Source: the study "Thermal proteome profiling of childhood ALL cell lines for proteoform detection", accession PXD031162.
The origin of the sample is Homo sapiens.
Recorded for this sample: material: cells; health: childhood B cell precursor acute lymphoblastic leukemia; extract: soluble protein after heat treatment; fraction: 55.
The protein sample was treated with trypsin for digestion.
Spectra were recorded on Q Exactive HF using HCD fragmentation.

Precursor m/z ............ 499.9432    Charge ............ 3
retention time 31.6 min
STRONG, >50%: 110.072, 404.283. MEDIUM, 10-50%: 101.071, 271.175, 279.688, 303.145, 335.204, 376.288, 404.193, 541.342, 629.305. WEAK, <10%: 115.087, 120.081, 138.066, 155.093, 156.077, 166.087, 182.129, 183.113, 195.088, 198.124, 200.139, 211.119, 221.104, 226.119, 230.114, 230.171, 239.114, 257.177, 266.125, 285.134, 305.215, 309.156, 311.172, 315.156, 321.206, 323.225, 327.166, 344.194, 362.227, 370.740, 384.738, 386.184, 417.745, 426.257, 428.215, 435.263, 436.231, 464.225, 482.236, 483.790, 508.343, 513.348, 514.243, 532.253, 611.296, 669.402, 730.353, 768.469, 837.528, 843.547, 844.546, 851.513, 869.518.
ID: [TMTpro]-VHQVTPQTHF, 0.99
Modified residues: a TMTpro tag on the N-terminus; Chemical formula: C62[13C]7H105N17[15N]2O18; Precursor mass error: +1.1 ppm; Backbone bonds with an ion: 9 of 9; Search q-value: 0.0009; Taxon: Homo sapiens; Stretches of unproven order: none
Marked peaks:
ion	m/z
imm. Q	101.071
imm. H	110.072
imm. F	120.081
y1	166.087
PQ-28 internal	198.124
TH-28 internal	211.119
TH-18 internal	221.104
PQ internal	226.119
QT internal	230.114
TH internal	239.114
HQ internal	266.125
b2^2	271.175
y2-18	285.134
y2	303.145
intact tag	305.215
TPQ-18 internal	309.156
y5^2	315.156
TPQ internal	327.166
b3^2	335.204
a1	376.288
b4^2	384.738
y3-18	386.184
y3	404.193
b1	404.283
b5-18^2	426.257
TPQT internal	428.215
b5^2	435.263
PQTH internal	464.225
b6^2	483.790
a2	513.348
y4-18	514.243
y4	532.253
b2	541.342
y5-18	611.296
y5	629.305
b3	669.402
y6	730.353
b4	768.469
b5-18	851.513
b5	869.518